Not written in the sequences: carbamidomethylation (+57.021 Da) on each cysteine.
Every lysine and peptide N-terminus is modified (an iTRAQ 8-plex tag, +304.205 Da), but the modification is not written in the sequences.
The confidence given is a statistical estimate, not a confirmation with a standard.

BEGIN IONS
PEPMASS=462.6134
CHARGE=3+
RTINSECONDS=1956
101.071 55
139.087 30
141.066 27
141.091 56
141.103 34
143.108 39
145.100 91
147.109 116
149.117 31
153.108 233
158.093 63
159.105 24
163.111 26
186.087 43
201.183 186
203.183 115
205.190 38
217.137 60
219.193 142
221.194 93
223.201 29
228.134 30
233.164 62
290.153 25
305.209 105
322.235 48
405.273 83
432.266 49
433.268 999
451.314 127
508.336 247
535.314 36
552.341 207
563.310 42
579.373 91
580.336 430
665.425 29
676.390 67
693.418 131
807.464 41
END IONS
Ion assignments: Q immonium = 101.07, internal-NA-28 = 158.09, internal-NA = 186.09, internal-LN = 228.13, whole tag = 305.21, a1 = 405.27, b1 = 433.27, y1 = 451.31, y2 = 508.34, a2 = 552.34, b2-17 = 563.31, y3 = 579.37, b2 = 580.34, a3 = 665.43, b3-17 = 676.39, b3 = 693.42, b4 = 807.46
First choice: QFLNAGK
Assignment confidence: secure
Next best: none found
PTMs: only the fixed ones
Formula: C49[13C]14H104N16[15N]2O16
Error: -7.5 ppm
Cleavages seen: 6 of 6
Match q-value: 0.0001
Residues the ladder does not order: none

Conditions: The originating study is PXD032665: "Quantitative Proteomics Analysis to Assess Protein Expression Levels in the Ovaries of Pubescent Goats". The sample was obtained from Capra hircus. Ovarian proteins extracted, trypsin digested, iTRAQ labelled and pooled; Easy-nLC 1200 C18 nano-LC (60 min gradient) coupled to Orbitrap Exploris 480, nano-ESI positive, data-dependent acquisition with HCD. The proteins were cleaved with trypsin.